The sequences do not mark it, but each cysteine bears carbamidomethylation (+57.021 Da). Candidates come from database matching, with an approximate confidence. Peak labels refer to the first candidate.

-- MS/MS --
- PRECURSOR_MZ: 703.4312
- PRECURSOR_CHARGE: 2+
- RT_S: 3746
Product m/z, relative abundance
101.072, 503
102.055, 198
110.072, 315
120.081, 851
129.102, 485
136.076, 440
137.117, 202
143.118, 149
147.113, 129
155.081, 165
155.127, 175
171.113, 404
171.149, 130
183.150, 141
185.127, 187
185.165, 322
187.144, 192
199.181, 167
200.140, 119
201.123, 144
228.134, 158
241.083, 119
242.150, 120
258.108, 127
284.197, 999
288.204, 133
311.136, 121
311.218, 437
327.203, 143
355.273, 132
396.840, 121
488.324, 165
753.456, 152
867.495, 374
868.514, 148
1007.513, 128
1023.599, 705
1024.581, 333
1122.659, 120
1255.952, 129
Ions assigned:
m/z 155.127: y1
m/z 311.218: y3
m/z 753.456: y7
m/z 867.495: y8
m/z 1023.599: y10
m/z 1122.659: y11
m/z 171.113: b2
m/z 284.197: b3
m/z 137.117: y1-H2O
m/z 143.118: a2
m/z 327.203: int VNL
Candidate: LGLVGVNLTLDGVK(+8)
Match probability: 99%
Mods: a heavy SILAC label on K14
Chemical formula: C57[13C]6H112N14[15N]2O19
Theoretical neutral mass: 1404.8432 Da
Mass error: +3.3 ppm
Backbone bonds with an ion: 7 of 13
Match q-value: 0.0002
Source protein: ATP-citrate synthase (ACLY, P53396)
Protein positions: 69-82
Neutral mass: 1404.848 Da
Stretches of unproven order: L1-G2, G5-V6, L8-D11, G12-V13

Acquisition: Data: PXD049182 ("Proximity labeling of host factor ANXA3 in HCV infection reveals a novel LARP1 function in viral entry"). Conditions of this sample: organism: Homo sapiens; hepatitis C virus; strain: Huh7.5; material: cell lysate streptavidin pull-down; extract: biotinylated proteins, streptavidin enrichment, in-gel trypsin digest. Protease: trypsin. The spectra come from Q Exactive, and fragmentation was by HCD.